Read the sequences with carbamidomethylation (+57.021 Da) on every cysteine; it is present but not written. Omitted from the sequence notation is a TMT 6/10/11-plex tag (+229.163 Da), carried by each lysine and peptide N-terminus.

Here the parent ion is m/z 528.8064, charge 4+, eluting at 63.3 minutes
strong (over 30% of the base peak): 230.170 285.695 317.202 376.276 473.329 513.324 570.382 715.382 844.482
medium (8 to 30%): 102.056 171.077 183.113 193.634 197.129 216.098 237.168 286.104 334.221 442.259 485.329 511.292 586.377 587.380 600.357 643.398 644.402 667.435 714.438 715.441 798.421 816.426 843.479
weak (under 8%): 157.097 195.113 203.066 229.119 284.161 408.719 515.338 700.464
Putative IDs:
1. SPVSDTLSGALTSPPPK | confident, 99%
Modifications: only the fixed ones; Molecular formula: C88[13C]8H160N20[15N]2O30; Monoisotopic mass: 2111.1880 Da; Precursor mass error: +4.0 ppm; Share of listed intensity explained: 68%; Protein match: Nascent polypeptide-associated complex subunit alpha, muscle-specific form (Naca, P70670); Observed mass: 2111.196 Da
Marked peaks: int. PP 195.11, int. PV 197.13, int. SD 203.07, int. SGA 216.10, tag ion 230.17, y2²⁺ 237.17, int. PVS 284.16, y3²⁺ 285.70, b1 317.20, y4²⁺ 334.22, y1 376.28, y2 473.33, a3 485.33, b3 513.32, y3 570.38, b4 600.36, y4 667.44, b5 715.38, b6-H2O 798.42, b6 816.43

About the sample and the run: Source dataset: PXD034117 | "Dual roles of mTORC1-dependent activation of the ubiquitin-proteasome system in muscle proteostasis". This sample is of Mus musculus origin. Proteomics of mouse muscle with chronic mTORC1 stimulation through muscle-specific Tsc1 deletion, with or without PKB/Akt stimulation, compared with controls. The study tests how mTORC1 drives ubiquitin-proteasome system stimulation and muscle atrophy. Sample details: material: skeletal muscle. The protease used was trypsin. Instrument | Q Exactive HF.